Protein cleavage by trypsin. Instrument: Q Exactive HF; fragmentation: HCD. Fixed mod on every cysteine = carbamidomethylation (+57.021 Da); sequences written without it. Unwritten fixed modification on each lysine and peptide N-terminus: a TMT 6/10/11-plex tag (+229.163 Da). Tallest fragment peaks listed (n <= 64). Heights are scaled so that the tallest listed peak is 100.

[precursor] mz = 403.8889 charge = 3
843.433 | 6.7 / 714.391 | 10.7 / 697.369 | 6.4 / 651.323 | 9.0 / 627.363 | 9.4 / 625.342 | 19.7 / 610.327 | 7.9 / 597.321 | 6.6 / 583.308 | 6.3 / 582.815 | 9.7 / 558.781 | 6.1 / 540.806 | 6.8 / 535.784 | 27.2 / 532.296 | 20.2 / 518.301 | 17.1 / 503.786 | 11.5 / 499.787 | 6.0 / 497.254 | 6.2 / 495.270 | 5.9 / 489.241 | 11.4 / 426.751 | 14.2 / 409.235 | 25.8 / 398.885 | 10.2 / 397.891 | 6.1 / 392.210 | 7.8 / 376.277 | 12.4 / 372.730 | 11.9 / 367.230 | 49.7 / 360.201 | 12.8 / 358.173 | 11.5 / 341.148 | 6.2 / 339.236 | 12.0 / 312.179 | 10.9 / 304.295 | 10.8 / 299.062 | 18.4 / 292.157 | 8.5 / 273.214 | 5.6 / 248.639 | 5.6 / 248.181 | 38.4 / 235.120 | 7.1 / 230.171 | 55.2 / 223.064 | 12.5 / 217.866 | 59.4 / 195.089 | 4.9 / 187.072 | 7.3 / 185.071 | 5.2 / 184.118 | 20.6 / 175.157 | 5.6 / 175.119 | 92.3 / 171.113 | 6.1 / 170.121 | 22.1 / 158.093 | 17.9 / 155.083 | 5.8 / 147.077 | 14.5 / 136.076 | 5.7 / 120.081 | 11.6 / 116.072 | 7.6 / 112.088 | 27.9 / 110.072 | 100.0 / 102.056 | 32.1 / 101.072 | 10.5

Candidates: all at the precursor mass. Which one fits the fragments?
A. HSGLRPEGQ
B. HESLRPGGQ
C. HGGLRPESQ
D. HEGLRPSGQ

Answer: B, HESLRPGGQ. b and y ions matched: 6 for A, 13 for B, 5 for C and 8 for D.

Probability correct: 0.98
Annotation: imm. H (110.072); tag ion (230.171); b1+ (367.230); imm. E (102.056); imm. R-NH3 (112.088); b1++ (184.118); b8++ (532.296); y1+ (147.077); b5++ (426.751); a1+ (339.236); b7++ (503.786); y4+ (358.173); y7+ (714.391); imm. Q (101.072); y6+ (627.363); b3++ (292.157); y6-NH3+ (610.327); y2-NH3+ (187.072); y8+ (843.433); y7-NH3+ (697.369); b3+ (583.308); y4-NH3+ (341.148); y5-NH3+ (497.254); precursor-H2O+++ (397.891); b7-NH3++ (495.270); b2++ (248.639)